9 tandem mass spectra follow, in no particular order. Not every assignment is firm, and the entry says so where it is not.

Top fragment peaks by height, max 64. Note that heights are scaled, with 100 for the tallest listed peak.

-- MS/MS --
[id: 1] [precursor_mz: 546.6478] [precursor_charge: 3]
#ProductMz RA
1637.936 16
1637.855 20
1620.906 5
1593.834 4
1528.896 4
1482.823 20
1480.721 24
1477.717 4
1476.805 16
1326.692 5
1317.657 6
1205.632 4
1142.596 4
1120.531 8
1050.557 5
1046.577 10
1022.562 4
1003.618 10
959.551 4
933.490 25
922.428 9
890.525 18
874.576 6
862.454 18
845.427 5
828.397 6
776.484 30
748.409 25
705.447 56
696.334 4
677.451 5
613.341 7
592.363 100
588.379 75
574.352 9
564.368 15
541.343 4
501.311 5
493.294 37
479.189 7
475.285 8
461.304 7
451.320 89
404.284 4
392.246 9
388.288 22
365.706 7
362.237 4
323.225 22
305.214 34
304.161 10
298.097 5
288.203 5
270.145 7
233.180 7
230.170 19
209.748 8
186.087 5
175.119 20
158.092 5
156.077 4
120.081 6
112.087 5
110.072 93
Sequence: (tmtpro)-STVIANC(cam)HK(tmtpro) (0.99)
Modifications: a TMTpro tag on the N-terminus, carbamidomethylation on C7 and a TMTpro tag on K9 | Precursor error: -0.0 ppm | Taxon: Python bivittatus | Measured neutral mass: 1636.922 Da | Peptide ends: one end was not made by the enzyme
Fragment assignments: 110.072: immonium H | 158.092: internal AN-CO | 186.087: internal AN | 298.097: internal C(cam)H | 305.214: tag ion | 392.246: b1 | 451.320: y1 | 475.285: b2-H2O | 493.294: b2 | 564.368: a3 | 574.352: b3-H2O | 588.379: y2 | 592.363: b3 | 677.451: a4 | 705.447: b4 | 748.409: y3 | 776.484: b5 | 845.427: y4-NH3 | 862.454: y4 | 890.525: b6 | 933.490: y5 | 1022.562: a7 | 1046.577: y6 | 1050.557: b7 | 1637.936: p

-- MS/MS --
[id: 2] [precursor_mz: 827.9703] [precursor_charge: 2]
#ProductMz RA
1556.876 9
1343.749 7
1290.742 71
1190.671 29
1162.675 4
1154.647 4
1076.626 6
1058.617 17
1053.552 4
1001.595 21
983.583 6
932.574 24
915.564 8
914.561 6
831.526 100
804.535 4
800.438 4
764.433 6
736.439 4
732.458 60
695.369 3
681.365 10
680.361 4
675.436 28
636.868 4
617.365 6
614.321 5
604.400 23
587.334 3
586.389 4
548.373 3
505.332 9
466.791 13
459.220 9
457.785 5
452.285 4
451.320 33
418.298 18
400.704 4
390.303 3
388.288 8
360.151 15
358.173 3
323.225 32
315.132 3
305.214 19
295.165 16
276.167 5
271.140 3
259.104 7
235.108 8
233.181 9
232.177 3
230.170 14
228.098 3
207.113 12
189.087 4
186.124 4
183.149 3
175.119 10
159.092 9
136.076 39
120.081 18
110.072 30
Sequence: (tmtpro)-ISVAGVTSGNVAYL (0.99)
Modifications: a TMTpro tag on the N-terminus | Precursor error: -0.1 ppm | Taxon: Python bivittatus | Measured neutral mass: 1653.926 Da | Peptide ends: one end was not made by the enzyme
Fragment assignments: 136.076: immonium Y | 189.087: internal TS | 207.113: internal AY-CO | 235.108: internal AY | 259.104: internal SGN | 271.140: internal GNV | 295.165: y2 | 305.214: tag ion | 358.173: internal SGNV | 360.151: internal TSGN | 390.303: a1 | 418.298: b1 | 505.332: b2 | 586.389: b3-H2O | 604.400: b3 | 675.436: b4 | 732.458: b5 | 831.526: b6 | 914.561: b7-H2O | 932.574: b7 | 1001.595: b8-H2O | 1058.617: b9-H2O | 1076.626: b9 | 1162.675: a10 | 1190.671: b10 | 1343.749: b12-NH3

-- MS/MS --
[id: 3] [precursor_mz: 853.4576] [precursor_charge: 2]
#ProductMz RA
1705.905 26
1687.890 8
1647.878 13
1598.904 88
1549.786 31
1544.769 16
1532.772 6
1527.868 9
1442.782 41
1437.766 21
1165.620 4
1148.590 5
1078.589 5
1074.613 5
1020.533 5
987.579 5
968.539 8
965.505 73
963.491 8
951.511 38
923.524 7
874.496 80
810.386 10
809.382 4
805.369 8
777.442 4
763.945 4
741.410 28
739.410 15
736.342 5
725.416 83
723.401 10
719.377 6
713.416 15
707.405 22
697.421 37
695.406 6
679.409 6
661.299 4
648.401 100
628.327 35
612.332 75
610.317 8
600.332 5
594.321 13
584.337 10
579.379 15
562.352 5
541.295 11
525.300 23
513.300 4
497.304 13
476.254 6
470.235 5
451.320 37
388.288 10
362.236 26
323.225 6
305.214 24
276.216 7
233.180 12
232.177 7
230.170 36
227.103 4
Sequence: none found
Measured neutral mass: 1704.901 Da

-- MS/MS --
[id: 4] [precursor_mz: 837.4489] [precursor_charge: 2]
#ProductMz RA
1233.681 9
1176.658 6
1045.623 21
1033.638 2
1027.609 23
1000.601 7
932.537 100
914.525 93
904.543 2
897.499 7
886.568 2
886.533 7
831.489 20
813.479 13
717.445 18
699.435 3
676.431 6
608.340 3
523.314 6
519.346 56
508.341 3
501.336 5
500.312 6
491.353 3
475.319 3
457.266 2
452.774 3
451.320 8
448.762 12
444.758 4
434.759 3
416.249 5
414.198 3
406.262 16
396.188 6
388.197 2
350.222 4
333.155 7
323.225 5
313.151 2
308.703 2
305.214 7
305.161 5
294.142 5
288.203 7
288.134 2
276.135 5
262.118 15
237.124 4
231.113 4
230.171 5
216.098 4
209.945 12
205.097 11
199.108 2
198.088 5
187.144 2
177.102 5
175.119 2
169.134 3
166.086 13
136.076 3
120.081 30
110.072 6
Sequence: (tmtpro)-TLPTNTLMGFGAF (0.99)
Modifications: a TMTpro tag on the N-terminus | Precursor error: +0.8 ppm | Taxon: Python bivittatus | Measured neutral mass: 1672.883 Da | Peptide ends: one end was not made by the enzyme
Fragment assignments: 120.081: immonium F | 166.086: y1 | 177.102: internal GF-CO | 198.088: internal TN-H2O | 199.108: internal PT | 205.097: internal GF | 216.098: internal TN | 237.124: y2 | 262.118: internal GFG | 276.135: y3-H2O | 294.142: y3 | 305.214: tag ion | 313.151: internal PTN | 333.155: internal GFGA | 406.262: b1 | 414.198: internal PTNT | 491.353: a2 | 501.336: b2-H2O | 519.346: b2 | 699.435: b4-H2O | 717.445: b4 | 813.479: b5-H2O | 831.489: b5 | 904.543: a6 | 914.525: b6-H2O | 932.537: b6 | 1027.609: b7-H2O | 1045.623: b7 | 1176.658: b8 | 1233.681: b9

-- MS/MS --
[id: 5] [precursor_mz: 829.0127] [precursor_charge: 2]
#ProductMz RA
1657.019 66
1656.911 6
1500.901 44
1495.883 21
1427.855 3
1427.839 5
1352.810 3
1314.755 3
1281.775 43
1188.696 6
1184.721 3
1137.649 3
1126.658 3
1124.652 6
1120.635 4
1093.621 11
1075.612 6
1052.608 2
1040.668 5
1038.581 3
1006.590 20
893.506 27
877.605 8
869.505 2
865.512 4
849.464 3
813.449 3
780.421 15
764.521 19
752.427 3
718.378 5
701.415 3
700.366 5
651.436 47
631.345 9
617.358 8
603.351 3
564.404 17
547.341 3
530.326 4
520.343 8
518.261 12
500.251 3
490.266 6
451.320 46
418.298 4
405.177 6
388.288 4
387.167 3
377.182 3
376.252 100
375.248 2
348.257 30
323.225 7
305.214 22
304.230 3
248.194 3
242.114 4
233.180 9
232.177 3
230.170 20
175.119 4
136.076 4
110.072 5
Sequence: (tmtpro)-APGSYLISIK(tmtpro) (0.99)
Modifications: a TMTpro tag on the N-terminus and a TMTpro tag on K10 | Precursor error: +0.1 ppm | Measured neutral mass: 1656.011 Da | Peptide ends: one end was not made by the enzyme
Fragment assignments: 136.076: immonium Y | 242.114: internal PGS | 305.214: tag ion | 348.257: a1 | 376.252: b1 | 405.177: internal PGSY | 451.320: y1 | 518.261: internal PGSYL | 530.326: b3 | 564.404: y2 | 617.358: b4 | 631.345: internal PGSYLI | 651.436: y3 | 752.427: a5 | 764.521: y4 | 780.421: b5 | 865.512: a6 | 877.605: y5 | 893.506: b6 | 1006.590: b7 | 1040.668: y6 | 1075.612: b8-H2O | 1093.621: b8 | 1184.721: y8 | 1188.696: b9-H2O | 1281.775: y9 | 1657.019: p

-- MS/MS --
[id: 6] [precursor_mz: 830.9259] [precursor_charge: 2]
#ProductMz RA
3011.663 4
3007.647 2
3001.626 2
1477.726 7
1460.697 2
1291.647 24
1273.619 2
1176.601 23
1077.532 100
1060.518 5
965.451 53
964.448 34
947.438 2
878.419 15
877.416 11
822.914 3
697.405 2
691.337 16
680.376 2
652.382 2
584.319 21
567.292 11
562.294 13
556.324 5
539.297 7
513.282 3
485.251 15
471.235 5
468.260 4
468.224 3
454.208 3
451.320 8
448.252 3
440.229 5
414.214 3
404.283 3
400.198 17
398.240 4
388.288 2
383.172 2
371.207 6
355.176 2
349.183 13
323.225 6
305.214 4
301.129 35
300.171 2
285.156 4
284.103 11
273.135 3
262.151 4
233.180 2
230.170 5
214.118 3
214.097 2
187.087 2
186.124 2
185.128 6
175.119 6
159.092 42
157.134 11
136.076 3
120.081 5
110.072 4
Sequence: AIWNVISWENVSSR (0.99)
Modifications: none | Precursor error: +0.2 ppm | Taxon: Python bivittatus | Measured neutral mass: 1659.837 Da
Fragment assignments: 157.134: a2 | 159.092: immonium W | 175.119: y1 | 185.128: b2 | 186.124: internal NV-CO | 214.118: internal NV | 262.151: y2 | 273.135: internal WN-CO | 300.171: internal IW | 301.129: internal WN | 349.183: y3 | 371.207: b3 | 400.198: internal WNV | 414.214: internal IWN | 448.252: y4 | 468.224: b4-NH3 | 485.251: b4 | 513.282: internal IWNV | 556.324: a5 | 562.294: y5 | 567.292: b5-NH3 | 584.319: b5 | 680.376: b6-NH3 | 691.337: y6 | 697.405: b6 | 877.416: y7 | 964.448: y8 | 1077.532: y9 | 1176.601: y10 | 1273.619: y11-NH3

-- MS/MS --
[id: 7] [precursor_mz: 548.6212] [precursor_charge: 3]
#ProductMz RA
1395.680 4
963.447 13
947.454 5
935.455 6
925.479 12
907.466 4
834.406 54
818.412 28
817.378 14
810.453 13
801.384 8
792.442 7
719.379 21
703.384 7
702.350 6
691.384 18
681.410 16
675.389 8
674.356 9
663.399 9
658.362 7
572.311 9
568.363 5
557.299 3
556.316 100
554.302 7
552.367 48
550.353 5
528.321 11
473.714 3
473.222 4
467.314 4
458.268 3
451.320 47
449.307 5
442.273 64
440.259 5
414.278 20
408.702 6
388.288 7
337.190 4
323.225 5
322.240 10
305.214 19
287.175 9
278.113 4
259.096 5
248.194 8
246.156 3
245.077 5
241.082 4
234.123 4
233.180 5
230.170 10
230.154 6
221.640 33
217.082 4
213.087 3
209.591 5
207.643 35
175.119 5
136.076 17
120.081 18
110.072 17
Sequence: (tmtpro)-H(ox)NFDEETK(tmtpro) (0.60); alternatively other (0.40)
Measured neutral mass: 1642.842 Da
Fragment assignments: 110.072: immonium H | 120.081: immonium F | 217.082: internal DE-CO | 245.077: internal DE | 305.214: tag ion | 408.702: b4-H2O^2 | 451.320: y1 | 458.268: b1 | 473.222: b5-H2O^2 | 473.714: b5-NH3^2 | 552.367: y2 | 554.302: b2-H2O | 572.311: b2 | 663.399: y3-H2O | 681.410: y3 | 691.384: a3 | 702.350: b3-NH3 | 719.379: b3 | 792.442: y4-H2O | 810.453: y4 | 817.378: b4-NH3 | 834.406: b4 | 907.466: y5-H2O | 925.479: y5 | 935.455: a5 | 963.447: b5

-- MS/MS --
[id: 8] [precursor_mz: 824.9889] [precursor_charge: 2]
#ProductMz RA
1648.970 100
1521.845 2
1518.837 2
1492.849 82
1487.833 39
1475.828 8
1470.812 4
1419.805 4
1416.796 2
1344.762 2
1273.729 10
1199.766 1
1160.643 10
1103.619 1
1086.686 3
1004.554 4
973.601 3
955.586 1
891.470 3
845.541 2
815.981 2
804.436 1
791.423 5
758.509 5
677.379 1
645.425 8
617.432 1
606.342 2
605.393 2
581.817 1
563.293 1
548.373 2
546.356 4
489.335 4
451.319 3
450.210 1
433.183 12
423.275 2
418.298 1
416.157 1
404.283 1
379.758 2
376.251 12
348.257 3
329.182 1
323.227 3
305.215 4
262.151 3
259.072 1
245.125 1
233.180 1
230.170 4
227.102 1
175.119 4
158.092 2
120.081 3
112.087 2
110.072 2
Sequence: (tmtpro)-IARAC(cam)GARIISR isolated at M+1 (0.80); alternatively other (0.20)
Measured neutral mass: 1647.963 Da (M+1 peak)
Fragment assignments: 112.087: immonium R-NH3 | 158.092: y1-NH3 | 175.119: y1 | 245.125: y2-NH3 | 262.151: y2 | 305.215: tag ion | 418.298: b1 | 489.335: b2 | 617.432: a3 | 645.425: b3 | 815.981: p-NH3^2 | 1004.554: b7 | 1160.643: b8 | 1273.729: b9

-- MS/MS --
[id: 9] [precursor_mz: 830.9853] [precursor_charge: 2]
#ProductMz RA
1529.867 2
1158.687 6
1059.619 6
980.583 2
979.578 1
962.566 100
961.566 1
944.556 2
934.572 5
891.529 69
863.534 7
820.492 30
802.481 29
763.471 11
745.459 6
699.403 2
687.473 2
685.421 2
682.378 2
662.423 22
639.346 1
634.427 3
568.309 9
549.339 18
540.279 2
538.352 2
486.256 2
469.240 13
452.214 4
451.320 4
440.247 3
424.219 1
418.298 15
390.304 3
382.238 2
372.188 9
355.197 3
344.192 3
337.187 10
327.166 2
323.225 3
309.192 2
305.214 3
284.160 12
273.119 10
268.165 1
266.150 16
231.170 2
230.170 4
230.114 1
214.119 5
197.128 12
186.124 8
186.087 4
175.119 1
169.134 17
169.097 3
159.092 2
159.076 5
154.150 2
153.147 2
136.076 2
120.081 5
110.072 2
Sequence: (tmtpro)-LMITGAAPVSANVL (0.99)
Modifications: a TMTpro tag on the N-terminus | Precursor error: +0.4 ppm | Taxon: Python bivittatus | Measured neutral mass: 1659.956 Da | Peptide ends: one end was not made by the enzyme
Fragment assignments: 159.076: internal TG | 169.097: internal AP | 169.134: internal PV-CO | 186.087: internal AN | 186.124: internal NV-CO | 197.128: internal PV | 214.119: internal NV | 230.114: internal TGA | 231.170: y2 | 266.150: internal PVS-H2O | 268.165: internal APV | 273.119: internal SAN | 284.160: internal PVS | 305.214: tag ion | 355.197: internal APVS | 372.188: internal VSAN | 390.304: a1 | 418.298: b1 | 469.240: internal PVSAN | 486.256: y5-NH3 | 549.339: b2 | 568.309: internal PVSANV | 634.427: a3 | 662.423: b3 | 682.378: y7-NH3 | 699.403: y7 | 745.459: b4-H2O | 763.471: b4 | 802.481: b5-H2O | 820.492: b5 | 863.534: a6 | 891.529: b6 | 934.572: a7 | 944.556: b7-H2O | 962.566: b7 | 1059.619: b8 | 1158.687: b9 | 1529.867: b13

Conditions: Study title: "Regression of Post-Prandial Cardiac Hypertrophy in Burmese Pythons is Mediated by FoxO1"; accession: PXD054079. Sample source (organism): Python bivittatus. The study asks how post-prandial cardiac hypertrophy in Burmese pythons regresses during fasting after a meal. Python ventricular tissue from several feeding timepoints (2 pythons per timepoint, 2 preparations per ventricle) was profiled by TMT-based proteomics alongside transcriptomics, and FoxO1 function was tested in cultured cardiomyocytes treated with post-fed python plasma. Digestion: trypsin. Instrument used: Q Exactive HF-X. These are deconvoluted peaks, so an ion of higher charge, the precursor included, can appear at its 1+ m/z.